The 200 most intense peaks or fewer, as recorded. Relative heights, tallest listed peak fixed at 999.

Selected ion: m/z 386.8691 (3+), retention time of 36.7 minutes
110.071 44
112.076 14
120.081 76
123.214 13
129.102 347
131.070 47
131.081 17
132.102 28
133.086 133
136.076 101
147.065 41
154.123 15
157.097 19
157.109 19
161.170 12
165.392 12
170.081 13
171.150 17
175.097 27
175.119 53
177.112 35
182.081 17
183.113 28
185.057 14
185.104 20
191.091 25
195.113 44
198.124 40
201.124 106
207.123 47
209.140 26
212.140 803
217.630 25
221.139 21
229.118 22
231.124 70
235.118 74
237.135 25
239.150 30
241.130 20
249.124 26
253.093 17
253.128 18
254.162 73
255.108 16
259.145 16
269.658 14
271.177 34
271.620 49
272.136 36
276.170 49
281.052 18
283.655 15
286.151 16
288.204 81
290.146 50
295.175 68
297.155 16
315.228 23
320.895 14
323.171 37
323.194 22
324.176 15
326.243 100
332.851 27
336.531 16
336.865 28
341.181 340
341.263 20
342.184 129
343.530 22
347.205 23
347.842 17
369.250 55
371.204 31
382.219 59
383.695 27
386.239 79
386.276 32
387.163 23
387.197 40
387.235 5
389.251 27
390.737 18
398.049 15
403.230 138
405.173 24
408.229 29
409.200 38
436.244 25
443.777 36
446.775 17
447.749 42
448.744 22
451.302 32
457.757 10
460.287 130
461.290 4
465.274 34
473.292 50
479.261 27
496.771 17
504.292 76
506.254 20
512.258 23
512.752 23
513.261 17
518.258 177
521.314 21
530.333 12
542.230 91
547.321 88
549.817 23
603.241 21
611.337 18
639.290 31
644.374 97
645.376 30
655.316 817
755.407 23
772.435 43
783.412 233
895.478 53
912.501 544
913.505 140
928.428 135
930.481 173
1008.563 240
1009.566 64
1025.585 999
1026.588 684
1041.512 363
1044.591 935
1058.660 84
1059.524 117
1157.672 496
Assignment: VEFKHDDRL
ID confidence: confident, 99%
Molecular formula: C51H79N15O16; Theoretical neutral mass: 1157.5829 Da; Precursor error: +2.2 ppm; Intensity explained: 21%; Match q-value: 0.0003; Source protein: Protein transport protein Sec24C (SEC24C, P53992); Protein positions: 791-799; Order not fixed by the main ion series: none
What each peak is: imm. H (110.071); imm. F (120.081); y(1) (132.102); a(2) (201.124); b(2) (229.118); y(2)-17 (271.177); y(2) (288.204); y(6)-17^2+ (383.695); internal DDR (387.163); y(3) (403.230); y(4) (518.258); y(5) (655.316); y(6) (783.412); y(7) (930.481); y(8)-18 (1041.512); y(8) (1059.524)

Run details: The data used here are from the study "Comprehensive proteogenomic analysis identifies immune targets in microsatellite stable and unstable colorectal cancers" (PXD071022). Biological source: Homo sapiens. The sample: material: primary tumor tissue (large intestine); clinical group: colorectal adenocarcinoma; extract: HLA class I peptides (W6/32 immunoprecipitation). A protease was not used on the sample before the peptides were measured. The peptides were measured on Orbitrap Ascend.